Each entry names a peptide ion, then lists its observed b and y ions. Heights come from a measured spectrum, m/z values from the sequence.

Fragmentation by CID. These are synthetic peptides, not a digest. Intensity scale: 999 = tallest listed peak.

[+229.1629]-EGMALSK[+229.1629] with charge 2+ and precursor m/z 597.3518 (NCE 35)
(835.491,999) y_6+
(818.428,320) b_6+
(778.469,230) y_5+
(731.396,609) b_5+
(647.429,819) y_4+
(618.312,629) b_4+
(576.392,669) y_3+
(547.275,909) b_3+
(463.308,849) y_2+
(416.234,310) b_2+
(389.738,10) y_5++
(376.276,420) y_1+
(359.213,579) b_1+

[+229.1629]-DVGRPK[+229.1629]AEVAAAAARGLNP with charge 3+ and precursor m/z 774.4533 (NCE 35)
(1210.654,53) y_13+
(1139.617,53) y_12+
(1103.645,210) b_18++
(1046.623,368) b_17++
(1010.574,368) y_11+
(990.081,316) b_16++
(989.081,999) y_18++
(939.547,210) y_17++
(911.506,420) y_10+
(883.520,263) b_14++
(848.001,263) b_13++
(840.469,263) y_9+
(832.986,631) y_15++
(812.483,316) b_12++
(784.460,53) y_14++
(754.441,894) b_5+
(741.446,578) b_10++
(705.927,420) b_9++
(698.394,420) y_7+
(657.388,316) b_4+
(656.393,841) b_8++
(627.357,683) y_6+
(591.872,158) b_7++
(556.320,158) y_5+
(444.266,105) b_2+
(345.197,526) b_1+
(230.114,158) y_2+

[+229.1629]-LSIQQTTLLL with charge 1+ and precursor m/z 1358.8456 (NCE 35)
(1227.751,999) b_9+
(1114.667,569) b_8+
(1001.583,200) b_7+
(900.535,90) b_6+
(799.488,90) b_5+
(688.424,10) y_6+
(671.429,60) b_4+
(543.370,20) b_3+
(430.286,20) b_2+

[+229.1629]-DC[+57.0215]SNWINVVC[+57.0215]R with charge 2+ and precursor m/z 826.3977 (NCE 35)
(1477.677,460) b_10+
(1317.646,618) b_9+
(1307.598,920) y_10+
(1218.578,855) b_8+
(1147.568,683) y_9+
(1119.509,762) b_7+
(1060.536,315) y_8+
(1005.466,841) b_6+
(946.493,434) y_7+
(892.382,946) b_5+
(760.413,565) y_6+
(706.303,723) b_4+
(654.303,999) y_10++
(647.329,749) y_5+
(592.260,184) b_3+
(574.287,131) y_9++
(533.286,237) y_4+
(530.771,39) y_8++
(505.228,500) b_2+
(473.750,250) y_7++
(434.218,381) y_3+
(345.197,618) b_1+
(335.150,131) y_2+

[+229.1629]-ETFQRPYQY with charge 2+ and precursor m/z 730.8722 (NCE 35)
(1279.663,22) b_8+
(1151.605,67) b_7+
(1102.532,786) y_8+
(1001.484,314) y_7+
(891.489,483) b_5+
(854.416,146) y_6+
(735.387,225) b_4+
(726.357,11) y_5+
(640.335,999) b_8++
(607.329,370) b_3+
(576.306,303) b_7++
(570.256,292) y_4+
(551.769,34) y_8++
(501.246,11) y_7++
(494.774,22) b_6++
(473.203,34) y_3+
(460.260,270) b_2+
(446.248,584) b_5++
(359.213,393) b_1+
(310.140,79) y_2+

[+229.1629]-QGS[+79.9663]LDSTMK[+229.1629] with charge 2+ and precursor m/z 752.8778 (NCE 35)
(1147.527,20) y_8+
(1129.480,30) b_8+
(1090.505,10) y_7+
(923.507,240) y_6+
(897.392,10) b_6+
(810.360,350) b_5+
(695.396,999) y_4+
(608.364,70) y_3+
(582.249,10) b_3+
(507.316,60) y_2+
(415.250,40) b_2+
(376.276,110) y_1+
(358.229,60) b_1+

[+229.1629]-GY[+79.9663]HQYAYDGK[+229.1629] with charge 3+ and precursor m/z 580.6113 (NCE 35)
(945.488,80) y_6+
(795.339,30) b_4+
(782.425,220) y_5+
(711.387,340) y_4+
(682.779,30) b_9++
(667.280,140) b_3+
(654.268,380) b_8++
(596.755,140) b_7++
(548.324,370) y_3+
(537.277,50) y_7++
(530.221,30) b_2+
(515.223,999) b_6++
(479.705,689) b_5++
(473.248,90) y_6++
(433.297,300) y_2+
(398.173,430) b_4++
(376.276,50) y_1+
(356.197,10) y_4++
(334.144,30) b_3++

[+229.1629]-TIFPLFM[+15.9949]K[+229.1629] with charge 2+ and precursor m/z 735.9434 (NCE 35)
(1140.669,170) y_7+
(1095.611,40) b_7+
(1027.585,440) y_6+
(948.576,120) b_6+
(880.516,819) y_5+
(801.507,100) b_5+
(783.464,20) y_4+
(688.423,20) b_4+
(670.380,70) y_3+
(591.370,999) b_3+
(523.311,70) y_2+
(514.296,40) y_6++
(444.302,480) b_2+
(440.762,40) y_5++
(376.276,110) y_1+
(331.218,250) b_1+

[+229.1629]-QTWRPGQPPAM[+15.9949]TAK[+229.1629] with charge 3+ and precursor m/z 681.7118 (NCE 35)
(1083.590,500) b_7+
(843.453,500) y_13++
(542.298,999) b_7++
(480.773,500) y_7++

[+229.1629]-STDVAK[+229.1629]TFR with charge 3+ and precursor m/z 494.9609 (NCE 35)
(703.382,10) b_5+
(654.882,330) b_8++
(632.345,60) b_4+
(583.840,40) y_8++
(581.348,180) b_7++
(533.277,679) b_3+
(530.824,210) b_6++
(475.803,999) y_6++
(426.269,30) y_5++
(423.235,20) y_3+
(418.250,20) b_2+
(390.750,20) y_4++
(322.187,10) y_2+
(317.202,20) b_1+
(175.119,70) y_1+

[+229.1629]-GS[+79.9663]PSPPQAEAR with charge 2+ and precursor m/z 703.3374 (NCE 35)
(1231.556,30) b_10+
(1160.519,60) b_9+
(1031.476,10) b_8+
(960.439,20) b_7+
(952.485,999) y_9+
(855.432,10) y_8+
(768.400,470) y_7+
(671.347,669) y_6+
(638.275,80) b_4+
(574.294,30) y_5+
(560.245,10) y_10++
(551.243,10) b_3+
(476.746,10) y_9++
(454.190,220) b_2+
(446.236,20) y_4+
(375.199,20) y_3+
(287.192,50) b_1+
(246.156,60) y_2+

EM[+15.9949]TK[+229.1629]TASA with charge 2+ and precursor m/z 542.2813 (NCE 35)
(954.513,10) y_7+
(907.476,30) b_6+
(836.439,20) b_5+
(807.477,40) y_6+
(735.391,120) b_4+
(706.430,20) y_5+
(497.757,999) b_7++
(477.760,130) y_7++
(454.241,529) b_6++
(418.723,100) b_5++
(404.242,40) y_6++
(378.133,40) b_3+
(368.199,30) b_4++
(353.718,10) y_5++
(349.172,50) y_4+
(277.085,30) b_2+
(248.124,80) y_3+
(177.087,110) y_2+

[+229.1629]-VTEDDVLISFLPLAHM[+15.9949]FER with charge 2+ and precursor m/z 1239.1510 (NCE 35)
(1918.973,41) y_16+
(1880.037,41) b_15+
(1803.946,245) y_15+
(1742.978,61) b_14+
(1688.919,367) y_14+
(1671.941,82) b_13+
(1589.851,245) y_13+
(1476.767,265) y_12+
(1461.804,714) b_11+
(1363.683,530) y_11+
(1348.720,184) b_10+
(1276.651,143) y_10+
(1201.651,184) b_9+
(1152.095,61) b_18++
(1129.582,224) y_9+
(1114.619,938) b_8+
(1087.574,41) b_17++
(1075.035,61) y_18++
(1016.498,612) y_8+
(1001.535,795) b_7+
(959.990,41) y_16++
(940.522,41) b_15++
(919.445,20) y_7+
(902.477,41) y_15++
(888.451,489) b_6+
(806.361,82) y_6+
(789.383,999) b_5+
(735.324,61) y_5+
(674.356,632) b_4+
(598.265,41) y_4+
(559.329,122) b_3+
(451.230,20) y_3+
(430.286,20) b_2+